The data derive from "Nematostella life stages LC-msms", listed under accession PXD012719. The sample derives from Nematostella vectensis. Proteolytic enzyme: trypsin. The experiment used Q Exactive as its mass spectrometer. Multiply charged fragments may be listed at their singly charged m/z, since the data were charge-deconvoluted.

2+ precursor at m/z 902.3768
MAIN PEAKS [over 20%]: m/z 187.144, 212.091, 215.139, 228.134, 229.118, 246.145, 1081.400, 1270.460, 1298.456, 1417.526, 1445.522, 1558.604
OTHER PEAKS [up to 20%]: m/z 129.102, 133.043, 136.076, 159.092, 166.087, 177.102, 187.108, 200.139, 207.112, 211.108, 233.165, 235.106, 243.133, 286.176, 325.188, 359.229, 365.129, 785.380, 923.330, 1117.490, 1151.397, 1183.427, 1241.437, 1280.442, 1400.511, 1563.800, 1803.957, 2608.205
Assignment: FSC[Carbamidomethyl]DFEHGTC[Carbamidomethyl]GFINL (99%)
PTMs: carbamidomethylation on C3 and carbamidomethylation on C10
Chemical formula: C79H110N20O25S2
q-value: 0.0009
Protein's organism: Nematostella vectensis
Neutral mass: 1802.739 Da
Order taken from the database: F1-S2, C3-H7, G8-T9, N14-L15
Fragment annotation: immonium C(cam) = 133.043, a2 = 207.112, y2-H2O = 228.134, y2-NH3 = 229.118, b2 = 235.106, y2 = 246.145, y3 = 359.229, int(C[Carbamidomethyl]GF) = 365.129, b7 = 923.330, b9 = 1081.400, b10 = 1241.437, a11 = 1270.460, b11-H2O = 1280.442, b11 = 1298.456, a12 = 1417.526, b12 = 1445.522, b13 = 1558.604